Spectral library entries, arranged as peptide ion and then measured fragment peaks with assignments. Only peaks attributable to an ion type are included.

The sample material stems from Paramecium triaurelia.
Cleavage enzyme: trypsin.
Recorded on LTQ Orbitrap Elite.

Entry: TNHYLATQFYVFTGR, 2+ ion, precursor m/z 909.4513
110.071 25 imm. H
120.081 2 imm. F
136.076 2 imm. Y
175.119 3 y1
216.098 3 b2
232.141 7 y2
252.109 3 internal NH
273.135 8 internal HY-CO
301.129 19 internal HY
325.162 4 a3
333.188 9 y3
335.143 16 b3-H2O
353.156 100 b3
480.256 19 y4
485.251 4 internal HYLA
488.225 17 a4
499.194 11 b4-NH3
516.220 55 b4
579.326 9 y5
601.310 5 a5
612.279 7 b5-NH3
629.304 33 b5
672.349 2 a6
683.317 4 b6-NH3
700.342 20 b6
742.389 12 y6
783.378 4 b7-H2O
792.901 5 y13-H2O^2+
801.907 53 y13^2+
858.930 5 y14^2+
889.457 19 y7
900.942 39 prec-NH3^2+
929.447 5 b8
1000.489 2 y8-NH3
1017.516 20 y8
1076.519 5 b9
1118.562 46 y9
1189.599 75 y10
1239.585 4 b10
1284.678 3 y11-H2O
1302.685 78 y11
1338.648 4 b11
1465.747 51 y12
1602.808 3 y13
Match probability: 0.99

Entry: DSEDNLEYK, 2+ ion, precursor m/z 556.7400
102.054 14 imm. E
136.075 3 imm. Y
147.112 20 y1
175.070 72 a2
185.055 16 b2-H2O
189.086 11 internal SE-CO
199.072 10 internal SE-H2O
203.065 35 b2
217.082 10 internal SE
243.134 3 internal LE
245.076 4 internal ED
292.163 5 y2-H2O
310.175 64 y2
314.098 25 b3-H2O
332.108 6 b3
341.109 9 internal EDN-H2O
343.162 5 internal DNL
359.119 5 internal EDN
421.208 21 y3-H2O
439.218 30 y3
447.136 4 b4
472.205 12 internal EDNL
499.227 4 y8^2+
544.150 3 b5-NH3
547.734 5 prec-H2O^2+
552.300 20 y4
649.319 4 y5-NH3
666.346 32 y5
674.263 5 b6
764.348 6 y6-NH3
781.373 100 y6
892.404 22 y7-H2O
910.416 82 y7
979.434 3 y8-H2O
997.448 6 y8
Match probability: 0.99

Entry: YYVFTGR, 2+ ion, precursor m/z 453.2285
120.081 2 imm. F
136.076 100 imm. Y
158.092 2 y1-NH3
175.119 4 y1
215.114 2 y2-NH3
219.149 2 internal VF-CO
232.140 3 y2
235.144 5 internal YV-CO
247.144 2 internal VF
263.138 2 internal YV
299.138 76 a2
316.161 4 y3-NH3
327.133 25 b2
333.188 11 y3
463.230 2 y4-NH3
480.256 50 y4
579.325 94 y5
742.388 27 y6
Match probability: 0.99

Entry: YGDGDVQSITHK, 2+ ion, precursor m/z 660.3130
110.071 8 imm. H
130.086 5 y1-NH3
136.076 100 imm. Y
173.056 3 internal GD
193.096 14 a2
221.092 24 b2
230.078 2 internal GDG
239.114 6 internal TH
266.161 5 y2-H2O
272.124 2 internal GDV
284.171 20 y2
288.083 8 internal DGD
336.118 17 b3
345.106 8 internal GDGD
367.207 4 y3-H2O
385.218 28 y3
393.140 4 b4
490.157 9 b5-H2O
498.305 8 y4
508.168 18 b5
585.336 29 y5
607.234 4 b6
696.371 12 y6-NH3
713.394 34 y6
812.461 25 y7
927.483 10 y8
966.497 3 y9-H2O
984.510 23 y9
1081.521 4 y10-H2O
1099.537 25 y10
1138.549 5 y11-H2O
1156.557 36 y11
Match probability: 0.99

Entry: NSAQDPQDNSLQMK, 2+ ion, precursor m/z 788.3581
101.070 2 imm. Q
147.112 3 y1
159.076 1 internal SA
174.087 7 a2
200.102 5 internal AQ
202.082 29 b2
244.094 7 internal QD
255.106 8 b3-H2O
273.119 23 b3
278.152 10 y2
287.134 2 internal SAQ
315.129 12 internal AQD
341.144 3 internal QDP
384.149 4 b4-NH3
401.175 8 b4
406.211 7 y3
499.178 6 b5-NH3
516.204 15 b5
519.296 4 y4
522.244 3 y9-NH3^2+
530.757 22 y9^2+
542.219 1 internal PQDNS
588.270 4 y10^2+
606.327 6 y5
643.294 6 y11-H2O^2+
652.300 3 y11^2+
655.302 1 internal PQDNSL
679.305 2 y12-NH3^2+
687.820 3 y12^2+
720.370 9 y6
722.820 2 y13-NH3^2+
741.314 1 b7
779.350 3 prec-H2O^2+
835.397 10 y7
856.343 1 b8
946.429 3 y8-NH3
963.456 5 y8
1043.485 6 y9-NH3
1060.508 100 y9
1175.535 41 y10
1286.572 9 y11-NH3
1303.595 14 y11
1374.633 6 y12
Match probability: 0.99

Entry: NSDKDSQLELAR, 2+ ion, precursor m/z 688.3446
175.119 39 y1
202.081 30 b2
359.238 20 y3
488.282 15 y4
816.453 38 y7
931.485 100 y8
Match probability: 0.99